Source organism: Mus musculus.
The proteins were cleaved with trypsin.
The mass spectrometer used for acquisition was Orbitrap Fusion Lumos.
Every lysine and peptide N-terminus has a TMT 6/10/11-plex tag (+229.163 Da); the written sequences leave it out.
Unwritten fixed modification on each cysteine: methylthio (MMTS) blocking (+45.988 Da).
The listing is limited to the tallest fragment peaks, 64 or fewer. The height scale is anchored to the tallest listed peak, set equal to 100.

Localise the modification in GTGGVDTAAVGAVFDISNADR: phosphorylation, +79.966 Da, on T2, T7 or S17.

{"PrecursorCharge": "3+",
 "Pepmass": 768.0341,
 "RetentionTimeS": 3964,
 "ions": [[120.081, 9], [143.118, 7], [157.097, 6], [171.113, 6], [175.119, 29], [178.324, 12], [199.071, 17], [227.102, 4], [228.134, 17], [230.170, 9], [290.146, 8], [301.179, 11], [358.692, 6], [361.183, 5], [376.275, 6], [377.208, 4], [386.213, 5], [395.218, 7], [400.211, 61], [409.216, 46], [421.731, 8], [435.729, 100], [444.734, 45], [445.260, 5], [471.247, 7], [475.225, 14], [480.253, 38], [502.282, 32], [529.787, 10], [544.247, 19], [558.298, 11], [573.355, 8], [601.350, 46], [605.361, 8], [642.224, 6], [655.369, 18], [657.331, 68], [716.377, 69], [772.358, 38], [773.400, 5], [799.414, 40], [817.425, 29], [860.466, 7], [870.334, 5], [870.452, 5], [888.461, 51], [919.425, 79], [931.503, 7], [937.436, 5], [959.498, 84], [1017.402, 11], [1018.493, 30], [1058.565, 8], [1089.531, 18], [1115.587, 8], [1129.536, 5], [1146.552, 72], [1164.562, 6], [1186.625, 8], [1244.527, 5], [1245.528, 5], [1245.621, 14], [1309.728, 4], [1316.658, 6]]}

Localized to S17: GTGGVDTAAVGAVFDIS[Phospho]NADR. ion(s): b(7) at 817.425, b(8) at 888.461 and b(9) at 959.498 | fits: S17 | does not fit: T7. Placement on S17 fits b(6) at 716.377, b(8) at 888.461 and b(9) at 959.498; placement on T2 does not.

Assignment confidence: confident
Ions assigned: 175.119 y(1); 290.146 y(2); 361.183 y(3); 475.225 y(4); 642.224 y(5); 870.334 y(7); 1017.402 y(8); 1244.527 y(11); 445.260 b(3); 502.282 b(4); 601.350 b(5); 716.377 b(6); 817.425 b(7); 888.461 b(8); 959.498 b(9); 1058.565 b(10); 1115.587 b(11); 1186.625 b(12); 544.247 y(5)-98; 657.331 y(6)-98; 772.358 y(7)-98; 919.425 y(8)-98; 1018.493 y(9)-98; 1089.531 y(10)-98; 1146.552 y(11)-98; 1245.621 y(12)-98; 1316.658 y(13)-98; 799.414 b(7)-18; 870.452 b(8)-18; 573.355 a(5); 860.466 a(8); 931.503 a(9); 143.118 int(AV-28); 157.097 int(GV); 171.113 int(AV); 228.134 int(AVG); 120.081 immonium F; 230.170 tag ion; 1245.528 y(11) M+1